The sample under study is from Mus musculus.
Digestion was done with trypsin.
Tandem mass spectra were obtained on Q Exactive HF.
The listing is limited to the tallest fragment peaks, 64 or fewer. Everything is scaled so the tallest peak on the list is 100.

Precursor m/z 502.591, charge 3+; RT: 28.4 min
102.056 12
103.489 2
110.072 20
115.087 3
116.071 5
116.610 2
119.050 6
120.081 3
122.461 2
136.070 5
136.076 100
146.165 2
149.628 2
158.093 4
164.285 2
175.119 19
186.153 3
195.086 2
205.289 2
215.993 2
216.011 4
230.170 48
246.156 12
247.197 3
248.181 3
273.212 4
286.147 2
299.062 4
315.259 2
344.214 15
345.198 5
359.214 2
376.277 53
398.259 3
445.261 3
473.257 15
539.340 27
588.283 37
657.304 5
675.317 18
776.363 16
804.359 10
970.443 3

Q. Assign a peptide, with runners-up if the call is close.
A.
1. [TMT6plex]-NEDSEYYK[TMT6plex] (0.99)

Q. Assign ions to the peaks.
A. imm Y 136.076; y1 376.277; intact tag 230.170; b3 588.283; y2 539.340; b4 675.317; a5 776.363; b2 473.257; b1 344.214; imm E 102.056; b5 804.359; b4-H2O 657.304; a2 445.261

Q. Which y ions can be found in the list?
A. y1 and y2.

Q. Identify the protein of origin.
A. Calsequestrin-2 (Casq2, O09161), residues 173 to 180.